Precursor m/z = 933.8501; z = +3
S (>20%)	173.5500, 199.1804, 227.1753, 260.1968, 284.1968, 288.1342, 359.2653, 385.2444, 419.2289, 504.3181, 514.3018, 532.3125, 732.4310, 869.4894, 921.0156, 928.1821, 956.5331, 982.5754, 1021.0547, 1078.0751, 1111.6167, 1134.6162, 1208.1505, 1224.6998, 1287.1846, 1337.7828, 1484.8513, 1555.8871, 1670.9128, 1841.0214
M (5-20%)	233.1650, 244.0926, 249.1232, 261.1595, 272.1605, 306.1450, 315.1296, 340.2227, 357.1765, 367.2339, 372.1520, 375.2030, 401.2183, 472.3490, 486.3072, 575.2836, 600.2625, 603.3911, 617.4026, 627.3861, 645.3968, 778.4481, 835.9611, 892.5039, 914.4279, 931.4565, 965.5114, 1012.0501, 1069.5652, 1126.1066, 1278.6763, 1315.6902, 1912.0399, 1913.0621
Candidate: LLGTFLNEAGLDAFLLELHEMIVLK
Certainty: 0.99
Next best: none found
Error: -0.3 ppm
Intensity explained: 90%
Backbone bonds with an ion: 22 of 24
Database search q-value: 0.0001
Order not shown by the fragments: L24-K25
Explained peaks: y2 260.1968 | y3 359.2653 | y4 472.3490 | y5 603.3911 | y6 732.4310 | y7 869.4894 | y8 982.5754 | y9 1111.6167 | y10 1224.6998 | y11 1337.7828 | y12 1484.8513 | y13 1555.8871 | y13^2 778.4481 | y14 1670.9128 | y14^2 835.9611 | y15^2 892.5039 | y16 1841.0214 | y16^2 921.0156 | y17^2 956.5331 | y18^2 1021.0547 | y19^2 1078.0751 | y20^2 1134.6162 | y21^2 1208.1505 | y23^2 1287.1846 | b2 227.1753 | b3 284.1968 | b4 385.2444 | b5 532.3125 | b6 645.3968 | b13 1315.6902 | y18-18^2 1012.0501 | y19-17^2 1069.5652 | y20-17^2 1126.1066 | y23-17^2 1278.6763 | b4-18 367.2339 | b5-18 514.3018 | b6-18 627.3861 | a2 199.1804 | a5 504.3181 | a6 617.4026 | p-17^3 928.1821 | int. FL-28 233.1650 | int. NE 244.0926 | int. TF 249.1232 | int. FL 261.1595 | int. LGT 272.1605 | int. GTF-18 288.1342 | int. GTF 306.1450 | int. NEA 315.1296 | int. LNE 357.1765 | int. NEAG 372.1520 | int. FLN 375.2030 | int. LGTF 419.2289

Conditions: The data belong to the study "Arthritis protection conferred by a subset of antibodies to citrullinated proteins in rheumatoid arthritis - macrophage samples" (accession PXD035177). Organism: Mus musculus. The sample was digested using trypsin. How were the spectra acquired? On Orbitrap Fusion Lumos, using HCD.